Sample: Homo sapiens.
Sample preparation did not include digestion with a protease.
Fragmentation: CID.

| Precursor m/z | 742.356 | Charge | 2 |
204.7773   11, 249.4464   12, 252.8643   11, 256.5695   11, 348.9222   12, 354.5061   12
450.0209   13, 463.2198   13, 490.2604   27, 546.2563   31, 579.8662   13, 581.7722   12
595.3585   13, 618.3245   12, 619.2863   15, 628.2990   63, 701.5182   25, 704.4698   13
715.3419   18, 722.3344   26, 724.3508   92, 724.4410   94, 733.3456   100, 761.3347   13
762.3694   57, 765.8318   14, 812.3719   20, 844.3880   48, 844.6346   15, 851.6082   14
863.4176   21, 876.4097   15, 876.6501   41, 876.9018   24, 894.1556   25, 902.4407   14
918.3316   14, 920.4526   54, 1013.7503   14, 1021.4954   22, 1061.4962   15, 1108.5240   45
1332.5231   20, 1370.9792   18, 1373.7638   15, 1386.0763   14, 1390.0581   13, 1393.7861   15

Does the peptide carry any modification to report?
No modifications to list.

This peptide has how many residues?
14 amino acid residues.

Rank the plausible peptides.
DIFSTGTGSQSVER (0.99)

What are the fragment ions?
y4 490.2604; y5 +Q 618.3245; y7 +GS 762.3694; y8 +T 863.4176; y9 +G 920.4526; y10 +T 1021.4954; y11 +S 1108.5240; y12 2+ +F 628.2990; b4 463.2198; b7 +TGT 722.3344; y9-H2O 902.4407; y12-H2O 2+ 619.2863; b5-H2O 546.2563; b8-H2O 761.3347; precursor-H2O 2+ 733.3456

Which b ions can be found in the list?
b4 and b7.

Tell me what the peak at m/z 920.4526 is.
Identity of m/z 920.4526: y9 - the last 9 residues (GTGSQSVER), charge 1+.

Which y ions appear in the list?
y4, y5, y7, y8, y9, y10, y11 and y12.

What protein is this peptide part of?
WASH complex subunit 2A (WASHC2A, Q641Q2), residues 1134 to 1147 (not unique: other genes encoding it, 1).